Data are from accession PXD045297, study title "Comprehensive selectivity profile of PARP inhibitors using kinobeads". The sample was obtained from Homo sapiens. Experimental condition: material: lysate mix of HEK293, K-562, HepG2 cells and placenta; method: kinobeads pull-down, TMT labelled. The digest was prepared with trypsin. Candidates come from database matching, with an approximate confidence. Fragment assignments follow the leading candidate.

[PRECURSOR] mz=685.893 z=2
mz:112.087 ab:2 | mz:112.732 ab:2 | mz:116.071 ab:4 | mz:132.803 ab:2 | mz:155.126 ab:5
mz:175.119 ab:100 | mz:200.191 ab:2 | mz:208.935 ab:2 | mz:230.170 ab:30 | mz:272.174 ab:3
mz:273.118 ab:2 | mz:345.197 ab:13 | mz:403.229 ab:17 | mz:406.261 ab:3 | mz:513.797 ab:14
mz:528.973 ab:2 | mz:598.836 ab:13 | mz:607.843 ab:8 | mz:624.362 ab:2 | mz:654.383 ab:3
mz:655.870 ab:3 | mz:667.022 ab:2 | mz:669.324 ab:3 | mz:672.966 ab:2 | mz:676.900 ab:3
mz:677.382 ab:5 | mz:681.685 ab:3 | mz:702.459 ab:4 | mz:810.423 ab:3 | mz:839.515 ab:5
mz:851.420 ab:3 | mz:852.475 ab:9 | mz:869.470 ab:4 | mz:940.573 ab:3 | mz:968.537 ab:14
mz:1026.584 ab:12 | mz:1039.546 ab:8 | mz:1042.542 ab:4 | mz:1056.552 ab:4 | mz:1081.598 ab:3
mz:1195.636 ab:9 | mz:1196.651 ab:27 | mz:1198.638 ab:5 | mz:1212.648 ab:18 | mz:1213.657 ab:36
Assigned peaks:
| m/z | ion |
|---|---|
| 175.119 | y1 |
| 403.229 | y3 |
| 669.324 | y5 |
| 1026.584 | y6 |
| 513.797 | y6²⁺ |
| 345.197 | b1 |
| 702.459 | b2 |
| 839.515 | b3 |
| 1196.651 | b6 |
| 598.836 | b6²⁺ |
| 273.118 | y2-NH3 |
| 677.382 | parent-NH3²⁺ |
| 624.362 | internal-K[TMT6plex]HE |
| 112.087 | imm R-NH3 |
| 230.170 | tag ion |
Proposed peptide: [TMT6plex]-DK[TMT6plex]HEIDR [favoured, 80%]